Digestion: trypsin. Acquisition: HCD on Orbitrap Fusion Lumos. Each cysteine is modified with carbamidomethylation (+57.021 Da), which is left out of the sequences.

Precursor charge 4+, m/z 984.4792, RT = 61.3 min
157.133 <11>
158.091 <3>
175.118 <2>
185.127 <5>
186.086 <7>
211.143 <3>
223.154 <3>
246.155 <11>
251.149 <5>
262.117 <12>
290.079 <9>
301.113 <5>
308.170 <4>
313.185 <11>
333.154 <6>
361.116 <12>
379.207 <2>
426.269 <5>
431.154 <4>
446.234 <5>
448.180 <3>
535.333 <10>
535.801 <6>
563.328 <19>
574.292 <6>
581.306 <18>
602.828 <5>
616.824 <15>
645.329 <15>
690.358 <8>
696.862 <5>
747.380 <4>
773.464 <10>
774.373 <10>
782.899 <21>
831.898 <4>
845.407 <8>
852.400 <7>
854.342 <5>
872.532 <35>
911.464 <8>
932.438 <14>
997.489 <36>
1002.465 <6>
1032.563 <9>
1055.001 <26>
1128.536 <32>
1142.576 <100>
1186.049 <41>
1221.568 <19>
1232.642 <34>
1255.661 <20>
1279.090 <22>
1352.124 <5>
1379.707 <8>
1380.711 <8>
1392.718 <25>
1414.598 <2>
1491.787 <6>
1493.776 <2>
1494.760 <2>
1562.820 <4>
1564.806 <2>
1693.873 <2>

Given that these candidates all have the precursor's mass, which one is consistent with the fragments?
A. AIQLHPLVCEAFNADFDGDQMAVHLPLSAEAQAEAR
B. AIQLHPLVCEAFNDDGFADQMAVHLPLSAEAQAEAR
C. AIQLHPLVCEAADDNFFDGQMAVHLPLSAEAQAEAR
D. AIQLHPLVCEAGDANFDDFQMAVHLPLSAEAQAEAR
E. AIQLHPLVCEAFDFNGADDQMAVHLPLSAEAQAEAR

Choice A, AIQLHPLVCEAFNADFDGDQMAVHLPLSAEAQAEAR.

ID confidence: 0.99
Peak annotations: y(1) (175.12), y(2) (246.16), y(4) (446.23), y(5) (574.29), y(6) (645.33), y(7) (774.37), y(8) (845.41), y(9) (932.44), y(11) (1142.58), y(12) (1255.66), y(13) (1392.72), y(13)²⁺ (696.86), y(14) (1491.79), y(15) (1562.82), y(16) (1693.87), y(17)²⁺ (911.46), y(19)²⁺ (997.49), y(20)²⁺ (1055.00), y(21)²⁺ (1128.54), y(22)²⁺ (1186.05), y(23)²⁺ (1221.57), y(25)²⁺ (1352.12), b(2) (185.13), b(3) (313.19), b(4) (426.27), b(5) (563.33), b(7) (773.46), b(8) (872.53), b(9) (1032.56), b(10)²⁺ (581.31), b(11) (1232.64), b(11)²⁺ (616.82), b(12) (1379.71), b(12)²⁺ (690.36), b(13)²⁺ (747.38), b(14)²⁺ (782.90), y(1)-NH3 (158.09), b(15)-NH3²⁺ (831.90), a(2) (157.13), a(5) (535.33), int NA (186.09), int PL (211.14), int LH-CO (223.15), int LH (251.15), int FN (262.12), int CE (290.08), int NAD (301.11), int AVH (308.17), int AFN (333.15), int CEA (361.12), int QLH (379.21), int FNAD (448.18), b(12) M+1 (1380.71)